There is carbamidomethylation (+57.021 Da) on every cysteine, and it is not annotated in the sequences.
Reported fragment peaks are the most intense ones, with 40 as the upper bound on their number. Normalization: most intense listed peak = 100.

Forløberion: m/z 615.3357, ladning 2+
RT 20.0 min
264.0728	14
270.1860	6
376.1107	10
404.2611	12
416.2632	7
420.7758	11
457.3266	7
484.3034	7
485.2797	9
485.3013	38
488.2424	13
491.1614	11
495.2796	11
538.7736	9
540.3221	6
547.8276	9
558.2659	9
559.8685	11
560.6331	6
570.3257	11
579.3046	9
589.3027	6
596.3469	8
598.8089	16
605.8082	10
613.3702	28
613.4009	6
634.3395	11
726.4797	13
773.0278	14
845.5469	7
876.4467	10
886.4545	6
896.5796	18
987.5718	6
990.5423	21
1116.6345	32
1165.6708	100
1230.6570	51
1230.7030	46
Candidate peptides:
- DM[Oxidation]AGLLKPAAAR, fairly confident, 90%
PTMs: oxidation on M2 | Molecular formula: C52H92N16O16S | Theoretical neutral mass: 1228.6598 Da | Mass error: -2.4 ppm | Cleavages seen: 4 of 11 | Observed mass: 1228.657 Da
Assignments: 484.3034 is y10^2, 485.2797 is y5, 596.3469 is y6-NH3, 613.3702 is y6, 896.5796 is y9

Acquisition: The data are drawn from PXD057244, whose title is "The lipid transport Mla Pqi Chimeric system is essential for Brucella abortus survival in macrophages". The specimen is from Brucella abortus. Experimental condition: material: cell lysate; extract: Strep-tag affinity pull-down of MpcA (MagStrep XT beads). Proteins were subjected to digestion with trypsin. Mass spectrometer: timsTOF Pro.